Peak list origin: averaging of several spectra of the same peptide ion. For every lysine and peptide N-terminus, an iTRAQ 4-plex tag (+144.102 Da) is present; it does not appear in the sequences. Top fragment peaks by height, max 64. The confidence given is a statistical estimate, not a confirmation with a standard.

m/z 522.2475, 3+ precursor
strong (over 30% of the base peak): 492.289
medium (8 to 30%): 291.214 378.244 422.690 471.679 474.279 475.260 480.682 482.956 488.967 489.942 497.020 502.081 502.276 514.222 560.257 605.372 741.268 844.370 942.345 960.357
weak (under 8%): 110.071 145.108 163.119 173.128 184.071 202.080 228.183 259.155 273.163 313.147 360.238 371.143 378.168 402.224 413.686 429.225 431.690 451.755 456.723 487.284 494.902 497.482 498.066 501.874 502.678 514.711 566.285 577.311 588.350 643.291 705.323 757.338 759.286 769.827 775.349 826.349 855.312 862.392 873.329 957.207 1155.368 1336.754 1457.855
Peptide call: QSS(ph)MTNSINSK
Conf.: toss-up
Other contenders: QS(ph)SMTNSINSK (toss-up)
The site of the modification is ambiguous.
Ion assignments (first sequence):
ion	m/z
intact tag	145.108
int. NS-H2O	184.071
int. NS	202.080
b1	273.163
y1	291.214
y2-H2O	360.238
y2	378.244
b3-H3PO4	429.225
y3-H2O	474.279
y3-NH3	475.260
y3	492.289
b4-H3PO4	560.257
y4-NH3	588.350
y4	605.372
b5-H2O	741.268
b5	759.286
b6-H3PO4	775.349
b6-H2O	855.312
b7-H3PO4	862.392
b6	873.329
b7-H2O	942.345
b7	960.357

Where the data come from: Species: Plasmodium falciparum. The method of fragmentation was HCD.